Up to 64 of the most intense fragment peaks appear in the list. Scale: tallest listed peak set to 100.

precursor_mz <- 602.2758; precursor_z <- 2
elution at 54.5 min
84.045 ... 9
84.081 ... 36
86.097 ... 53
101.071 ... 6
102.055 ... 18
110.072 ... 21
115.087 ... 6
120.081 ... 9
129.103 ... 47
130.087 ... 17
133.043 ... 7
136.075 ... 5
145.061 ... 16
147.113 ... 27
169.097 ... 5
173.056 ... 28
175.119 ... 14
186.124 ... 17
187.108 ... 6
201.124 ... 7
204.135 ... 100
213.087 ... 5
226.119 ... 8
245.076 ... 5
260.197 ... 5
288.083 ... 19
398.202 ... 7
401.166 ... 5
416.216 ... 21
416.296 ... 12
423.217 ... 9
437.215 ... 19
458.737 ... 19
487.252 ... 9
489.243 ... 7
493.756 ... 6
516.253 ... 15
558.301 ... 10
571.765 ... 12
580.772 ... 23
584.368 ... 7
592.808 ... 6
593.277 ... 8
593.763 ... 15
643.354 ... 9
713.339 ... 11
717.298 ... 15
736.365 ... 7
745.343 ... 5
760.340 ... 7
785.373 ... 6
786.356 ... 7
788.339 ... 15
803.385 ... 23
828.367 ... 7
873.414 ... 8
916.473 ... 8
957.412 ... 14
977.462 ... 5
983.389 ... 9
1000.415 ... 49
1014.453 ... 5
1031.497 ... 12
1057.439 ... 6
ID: (+43.01)-EDLC(+57.02)RAPDGK (secure, 99%)
Calculated monoisotopic mass: 1202.5350 Da | Mass error: +1.7 ppm | Matched intensity: 72% | Bonds covered: 8 of 9 | Protein: Complement C1q subcomponent subunit A (C1QA, P02745) | Protein's organism: Homo sapiens | Residues whose order the peaks leave open: P7-D8
Peak annotations: 84.045 = E-H2O immonium | 84.081 = K-NH3 immonium | 86.097 = L/I immonium | 102.055 = E immonium | 129.103 = y1-H2O | 130.087 = y1-NH3 | 133.043 = C(cam) immonium | 145.061 = a1 | 147.113 = y1 | 169.097 = internal-AP | 173.056 = b1 | 186.124 = y2-H2O | 187.108 = y2-NH3 | 204.135 = y2 | 213.087 = internal-PD | 288.083 = b2 | 398.202 = y4-H2O | 401.166 = b3 | 416.216 = y4 | 458.737 = y8^2 | 487.252 = y5 | 516.253 = y9^2 | 593.277 = precursor-H2O^2 | 593.763 = precursor-NH3^2 | 643.354 = y6 | 717.298 = b5 | 760.340 = a6 | 785.373 = y7-H2O | 786.356 = y7-NH3 | 788.339 = b6 | 803.385 = y7 | 916.473 = y8 | 983.389 = b8-NH3 | 1000.415 = b8 | 1031.497 = y9 | 1057.439 = b9

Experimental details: Sample: Homo sapiens. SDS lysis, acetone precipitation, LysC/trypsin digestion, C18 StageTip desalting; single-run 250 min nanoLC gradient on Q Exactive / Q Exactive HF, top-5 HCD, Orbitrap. The sample: material: high-grade serous ovarian tumour tissue; clinical group: high-grade serous ovarian cancer. How were the ions fragmented? By HCD.